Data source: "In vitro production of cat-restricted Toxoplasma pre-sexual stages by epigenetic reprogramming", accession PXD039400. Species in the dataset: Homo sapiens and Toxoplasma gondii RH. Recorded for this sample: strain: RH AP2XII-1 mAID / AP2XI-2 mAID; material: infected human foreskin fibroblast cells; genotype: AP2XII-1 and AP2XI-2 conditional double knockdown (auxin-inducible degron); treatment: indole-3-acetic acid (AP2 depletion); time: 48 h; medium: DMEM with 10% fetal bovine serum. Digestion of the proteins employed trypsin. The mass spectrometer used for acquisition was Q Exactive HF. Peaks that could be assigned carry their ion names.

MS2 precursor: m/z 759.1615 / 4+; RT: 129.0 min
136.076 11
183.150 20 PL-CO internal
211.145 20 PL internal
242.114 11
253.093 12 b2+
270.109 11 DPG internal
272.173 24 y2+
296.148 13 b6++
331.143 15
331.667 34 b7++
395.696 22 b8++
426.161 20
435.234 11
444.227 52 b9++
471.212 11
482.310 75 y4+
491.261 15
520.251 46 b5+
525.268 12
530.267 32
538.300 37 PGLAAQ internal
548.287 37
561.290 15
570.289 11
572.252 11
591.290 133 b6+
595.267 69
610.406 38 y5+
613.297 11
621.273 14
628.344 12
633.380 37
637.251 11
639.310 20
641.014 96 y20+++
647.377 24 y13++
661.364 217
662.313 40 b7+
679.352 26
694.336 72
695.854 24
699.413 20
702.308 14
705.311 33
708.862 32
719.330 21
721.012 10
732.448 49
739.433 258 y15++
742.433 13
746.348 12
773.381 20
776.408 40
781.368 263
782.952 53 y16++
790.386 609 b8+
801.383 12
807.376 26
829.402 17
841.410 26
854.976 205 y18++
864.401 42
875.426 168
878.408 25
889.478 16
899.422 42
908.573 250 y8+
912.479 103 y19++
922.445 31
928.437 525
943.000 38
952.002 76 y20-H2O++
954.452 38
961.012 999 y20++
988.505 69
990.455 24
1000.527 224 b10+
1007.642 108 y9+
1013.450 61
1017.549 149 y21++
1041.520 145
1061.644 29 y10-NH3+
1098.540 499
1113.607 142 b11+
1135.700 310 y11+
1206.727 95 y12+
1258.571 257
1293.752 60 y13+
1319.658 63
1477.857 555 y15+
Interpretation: HDPGLAAQPLLPDGSSPSSAGAVGLQKPLPR, probability 0.99
Formula: C133H217N39O42 | Theoretical neutral mass: 3032.6043 Da | Bonds covered: 20 of 30 | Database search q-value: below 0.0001 | Observed mass: 3032.617 Da | Order taken from the database: H1-D2, P3-L5, G14-S15, P17-S18, G21-A22, G24-Q26, P28-L29, P30-R31